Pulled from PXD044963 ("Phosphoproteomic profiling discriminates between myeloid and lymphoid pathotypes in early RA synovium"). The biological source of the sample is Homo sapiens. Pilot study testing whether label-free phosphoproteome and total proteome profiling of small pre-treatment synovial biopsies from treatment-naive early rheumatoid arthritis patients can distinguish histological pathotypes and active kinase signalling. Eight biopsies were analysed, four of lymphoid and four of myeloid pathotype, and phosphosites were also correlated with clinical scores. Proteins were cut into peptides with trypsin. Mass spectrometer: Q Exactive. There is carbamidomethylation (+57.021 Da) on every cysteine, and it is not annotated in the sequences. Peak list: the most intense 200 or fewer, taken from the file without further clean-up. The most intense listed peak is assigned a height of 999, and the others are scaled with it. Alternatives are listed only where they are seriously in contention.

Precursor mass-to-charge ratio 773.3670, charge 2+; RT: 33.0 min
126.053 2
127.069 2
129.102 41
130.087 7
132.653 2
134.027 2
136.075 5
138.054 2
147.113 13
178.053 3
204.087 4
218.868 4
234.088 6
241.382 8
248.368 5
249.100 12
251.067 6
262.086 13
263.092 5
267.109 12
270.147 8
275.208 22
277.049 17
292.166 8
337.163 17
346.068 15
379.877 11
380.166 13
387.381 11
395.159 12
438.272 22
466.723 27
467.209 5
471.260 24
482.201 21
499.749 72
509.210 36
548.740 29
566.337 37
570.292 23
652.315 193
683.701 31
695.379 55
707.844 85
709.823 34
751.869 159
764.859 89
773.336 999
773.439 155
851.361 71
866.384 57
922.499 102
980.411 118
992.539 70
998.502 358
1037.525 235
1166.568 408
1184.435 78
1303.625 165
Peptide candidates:
  [Carbamyl]-AQHEDQVEQYKK - 65%
Observed mass: 1544.719 Da
Interpreted peaks: 129.10 y1-H2O | 130.09 y1-NH3 | 136.08 Y immonium | 147.11 y1 | 249.10 HE-H2O internal | 267.11 HE internal | 275.21 y2 | 292.17 YK internal | 380.17 b3 | 438.27 y3 | 509.21 b4 | 652.32 y10++ | 695.38 y5 | 764.86 prec-NH3++ | 851.36 b7 | 922.50 y7 | 980.41 b8 | 1037.53 y8 | 1166.57 y9 | 1303.63 y10